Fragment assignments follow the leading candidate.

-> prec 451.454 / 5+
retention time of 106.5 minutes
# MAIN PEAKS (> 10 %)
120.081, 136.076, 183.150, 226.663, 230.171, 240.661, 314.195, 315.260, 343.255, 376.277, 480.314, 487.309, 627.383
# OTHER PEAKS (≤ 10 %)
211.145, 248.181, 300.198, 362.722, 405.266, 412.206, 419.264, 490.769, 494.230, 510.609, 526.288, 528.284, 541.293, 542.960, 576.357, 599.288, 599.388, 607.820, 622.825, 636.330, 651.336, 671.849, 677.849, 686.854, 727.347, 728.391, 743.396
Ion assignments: imm F 120.081; imm Y 136.076; int PL-CO 183.150; int PL 211.145; whole tag 230.171; b2++ 240.661; b3++ 314.195; a1+ 315.260; b1+ 343.255; b4++ 362.722; y1+ 376.277; b5++ 419.264; b2+ 480.314; y8++ 541.293; a3+ 599.388; y9++ 622.825; b3+ 627.383
What it could be:
1. [+229.1629]-IHFPLATYAPVISAEK[+229.1629] with a calcium ion in place of two protons (+37.947 Da); the site is not settled [good]

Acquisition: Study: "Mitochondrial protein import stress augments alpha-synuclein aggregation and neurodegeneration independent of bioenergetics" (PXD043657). Sample species: Mus musculus. Sample conditions: material: spinal cord, Triton X-100 insoluble fraction; extract: 0.5% Triton X-100 insoluble fraction. The protease used was trypsin. Spectra from Orbitrap Fusion Lumos.